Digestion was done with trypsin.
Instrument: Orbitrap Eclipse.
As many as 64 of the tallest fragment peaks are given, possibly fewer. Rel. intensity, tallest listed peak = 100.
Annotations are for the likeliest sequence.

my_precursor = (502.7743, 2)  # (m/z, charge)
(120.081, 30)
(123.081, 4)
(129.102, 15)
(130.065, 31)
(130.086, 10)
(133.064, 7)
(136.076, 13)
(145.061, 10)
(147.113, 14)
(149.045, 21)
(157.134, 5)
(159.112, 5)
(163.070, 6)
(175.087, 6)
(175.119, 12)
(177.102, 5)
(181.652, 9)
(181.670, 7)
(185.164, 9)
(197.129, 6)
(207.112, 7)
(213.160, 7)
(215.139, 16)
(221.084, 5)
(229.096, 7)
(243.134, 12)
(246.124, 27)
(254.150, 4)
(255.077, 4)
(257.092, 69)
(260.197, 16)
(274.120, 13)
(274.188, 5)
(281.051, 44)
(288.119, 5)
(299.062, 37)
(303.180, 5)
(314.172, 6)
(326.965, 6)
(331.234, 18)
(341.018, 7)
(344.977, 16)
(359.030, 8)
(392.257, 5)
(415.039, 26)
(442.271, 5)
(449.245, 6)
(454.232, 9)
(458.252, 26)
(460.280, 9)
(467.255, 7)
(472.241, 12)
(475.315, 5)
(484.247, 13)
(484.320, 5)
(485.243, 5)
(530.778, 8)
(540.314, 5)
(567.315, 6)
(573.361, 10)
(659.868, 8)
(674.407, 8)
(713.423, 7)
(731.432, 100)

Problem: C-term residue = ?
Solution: That is lysine (K).

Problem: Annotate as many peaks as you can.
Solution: y7 = 731.43; a2 = 246.12; y8-H2O(2+) = 458.25; y3 = 331.23; y2 = 260.20; y1-H2O = 129.10; y1 = 147.11; b2 = 274.12; y1-NH3 = 130.09; y5 = 573.36; y4 = 460.28; y6 = 674.41; y8(2+) = 467.26; y7-H2O = 713.42; int IEA = 314.17; y4-H2O = 442.27

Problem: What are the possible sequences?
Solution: AW[Oxidation]GTIEALK
ID confidence: fairly high, 90%

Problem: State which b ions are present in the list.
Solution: b2.

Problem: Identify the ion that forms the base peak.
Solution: At m/z 731.432 the ion is y7, which denotes the last 7 residues (GTIEALK), charge 1+.

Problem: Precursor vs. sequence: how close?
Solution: The expected m/z is 502.7742, making the error +0.2 ppm.

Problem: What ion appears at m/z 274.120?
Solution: You are looking at b2 at m/z 274.120, which corresponds to the first 2 residues (AW), charge 1+.